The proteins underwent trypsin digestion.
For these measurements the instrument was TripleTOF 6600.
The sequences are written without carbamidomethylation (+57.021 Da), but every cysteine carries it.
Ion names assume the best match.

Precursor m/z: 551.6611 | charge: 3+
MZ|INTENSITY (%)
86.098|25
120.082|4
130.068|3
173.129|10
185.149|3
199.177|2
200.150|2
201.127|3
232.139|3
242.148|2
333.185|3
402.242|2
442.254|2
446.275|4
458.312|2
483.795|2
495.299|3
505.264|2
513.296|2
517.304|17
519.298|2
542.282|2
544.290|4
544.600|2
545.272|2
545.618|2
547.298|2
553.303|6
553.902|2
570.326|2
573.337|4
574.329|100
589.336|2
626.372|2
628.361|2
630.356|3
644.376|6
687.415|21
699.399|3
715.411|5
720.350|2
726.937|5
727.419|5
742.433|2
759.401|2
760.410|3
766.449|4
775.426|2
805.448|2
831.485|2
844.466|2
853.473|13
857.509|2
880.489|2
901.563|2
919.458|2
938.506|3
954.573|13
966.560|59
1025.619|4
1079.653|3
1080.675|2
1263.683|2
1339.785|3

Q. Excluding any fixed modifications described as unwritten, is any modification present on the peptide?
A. Modifications to report: none.

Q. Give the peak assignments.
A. y2+ at 232.139; y3+ at 333.185; y4+ at 446.275; y5+ at 517.304; y6+ at 574.329; y7+ at 687.415; y9+ at 857.509; y10+ at 954.573; y11+ at 1025.619; y14+ at 1339.785; y15++ at 726.937; b2+ at 201.127; b6+ at 628.361; b7+ at 699.399; b9+ at 853.473; b10+ at 966.560; b11+ at 1079.653; a2+ at 173.129; internal IGA at 242.148; immonium L/I at 86.098

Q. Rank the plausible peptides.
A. SLLDAKAPGIIGAITGR (0.99)

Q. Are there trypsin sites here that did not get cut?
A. After K6; 1 in total.